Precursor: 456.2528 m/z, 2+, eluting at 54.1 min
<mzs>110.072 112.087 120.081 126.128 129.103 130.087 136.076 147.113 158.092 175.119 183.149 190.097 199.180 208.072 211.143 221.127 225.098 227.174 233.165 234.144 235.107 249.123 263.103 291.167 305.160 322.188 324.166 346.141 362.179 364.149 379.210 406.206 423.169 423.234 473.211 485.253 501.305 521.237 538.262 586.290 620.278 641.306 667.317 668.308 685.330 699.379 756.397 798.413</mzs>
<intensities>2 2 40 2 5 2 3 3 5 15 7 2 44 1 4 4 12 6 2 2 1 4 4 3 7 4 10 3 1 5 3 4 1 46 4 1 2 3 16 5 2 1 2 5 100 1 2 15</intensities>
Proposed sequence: LIFDTFR
Match confidence: 0.99
Not ruled out: none
Modifications: none | Theoretical neutral mass: 910.4913 Da | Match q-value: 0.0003 | Organism: Apis mellifera | Stretches of unproven order: none
Peak identities:
ion	m/z
y1	175.119
y2	322.188
y3	423.234
y4	538.262
y5	685.330
y6	798.413
b2	227.174
y1-NH3	158.092
y2-NH3	305.160
y3-NH3	406.206
y4-NH3	521.237
y5-H2O	667.317
y5-NH3	668.308
a2	199.180
int. TF-CO	221.127
int. FD-CO	235.107
int. TF	249.123
int. FD	263.103
int. FDT-H2O	346.141
int. FDT	364.149
immonium R-NH3	112.087
immonium F	120.081

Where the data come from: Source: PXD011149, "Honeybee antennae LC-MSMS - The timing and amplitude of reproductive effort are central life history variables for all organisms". The sample under study is from Apis mellifera. Proteins were cut into peptides with trypsin. Instrument used: Q Exactive.